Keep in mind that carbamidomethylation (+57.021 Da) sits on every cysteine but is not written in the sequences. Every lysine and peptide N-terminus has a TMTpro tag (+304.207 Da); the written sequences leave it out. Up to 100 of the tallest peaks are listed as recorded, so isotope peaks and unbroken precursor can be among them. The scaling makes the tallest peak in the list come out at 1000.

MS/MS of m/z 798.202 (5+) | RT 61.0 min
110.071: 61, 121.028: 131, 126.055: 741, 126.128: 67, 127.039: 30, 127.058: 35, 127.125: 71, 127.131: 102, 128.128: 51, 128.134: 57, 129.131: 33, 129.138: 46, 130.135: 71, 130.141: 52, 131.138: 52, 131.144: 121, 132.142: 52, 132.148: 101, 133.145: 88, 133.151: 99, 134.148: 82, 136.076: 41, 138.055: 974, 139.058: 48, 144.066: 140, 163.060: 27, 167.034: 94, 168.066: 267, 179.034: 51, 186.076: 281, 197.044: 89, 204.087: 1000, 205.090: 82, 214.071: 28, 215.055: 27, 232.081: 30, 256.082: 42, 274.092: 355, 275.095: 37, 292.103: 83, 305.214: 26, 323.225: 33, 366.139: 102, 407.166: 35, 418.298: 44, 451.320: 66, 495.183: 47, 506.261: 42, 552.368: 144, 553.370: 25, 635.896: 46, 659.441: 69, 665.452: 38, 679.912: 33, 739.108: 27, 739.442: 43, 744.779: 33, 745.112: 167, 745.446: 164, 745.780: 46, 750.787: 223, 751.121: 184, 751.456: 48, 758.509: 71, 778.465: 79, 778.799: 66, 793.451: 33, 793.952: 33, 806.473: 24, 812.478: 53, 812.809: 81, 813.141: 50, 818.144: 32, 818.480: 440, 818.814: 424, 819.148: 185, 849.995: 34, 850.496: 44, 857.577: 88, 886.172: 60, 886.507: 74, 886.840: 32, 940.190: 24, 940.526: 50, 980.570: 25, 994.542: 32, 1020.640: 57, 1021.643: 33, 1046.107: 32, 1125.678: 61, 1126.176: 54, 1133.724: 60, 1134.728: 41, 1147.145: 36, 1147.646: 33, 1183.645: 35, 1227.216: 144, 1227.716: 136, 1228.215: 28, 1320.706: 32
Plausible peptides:
#1 LLQVVYLHSNNITK carrying about 1737 Da of N-glycan of unsettled composition (0.90)
Observed mass: 3985.974 Da
Interpreted peaks: HexNAc oxonium at 204.09, HexNAc fragment oxonium at 138.06, Y1+++ at 818.48, Y1+++ isotope at 818.81, HexNAc-H2O oxonium at 186.08, HexNAc-2H2O oxonium at 168.07, Y0+++ at 750.79, Y1+++ 2nd isotope at 819.15, Y0+++ isotope at 751.12, Y1++ at 1227.22, y2 at 552.37, HexNAc fragment oxonium at 144.07, Y1++ isotope at 1227.72, reporter ion at 131.14, HexHexNAc oxonium at 366.14, reporter ion at 127.13, reporter ion at 132.15, reporter ion at 133.15, reporter ion at 133.15, b5 at 857.58, HexNAc oxonium isotope at 205.09, reporter ion at 134.15, Y2+++ isotope at 886.51, reporter ion at 127.13, reporter ion at 130.14, b4 at 758.51, b3 at 659.44, reporter ion at 126.13, y1 at 451.32, Imm-H at 110.07, Y0++ at 1125.68, Y2+++ at 886.17, b7 at 1133.72, b6 at 1020.64, reporter ion at 128.13, Y0++ isotope at 1126.18, reporter ion at 130.14, reporter ion at 131.14, reporter ion at 132.14, reporter ion at 128.13, Y3+++ isotope at 940.53, HexNAc fragment oxonium isotope at 139.06, Y0+++ 2nd isotope at 751.46, reporter ion at 129.14, b8++ at 635.90, b1 at 418.30, b12++ isotope at 850.50, b7 isotope at 1134.73, Imm-Y at 136.08, y3 at 665.45, b12++ at 850.00, b6 isotope at 1021.64, reporter ion at 129.13, b11++ isotope at 793.95, b11++ at 793.45, Y2+++ 2nd isotope at 886.84, Y1++ 2nd isotope at 1228.22, whole tag at 305.21, y2 isotope at 553.37, y6 at 980.57, Y3+++ at 940.19

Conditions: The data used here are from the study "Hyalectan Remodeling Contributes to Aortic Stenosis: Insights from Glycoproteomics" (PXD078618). The sample was obtained from Homo sapiens. Conditions of this sample: material: aortic valve leaflet; extract: guanidine HCl extract, glycopeptide enriched (HILIC-Z); multiplexed groups: control valve, noncalcified and calcified regions of diseased valve, pooled reference. Enzyme used for proteolysis: trypsin. Spectra were recorded on Orbitrap Ascend using HCD fragmentation.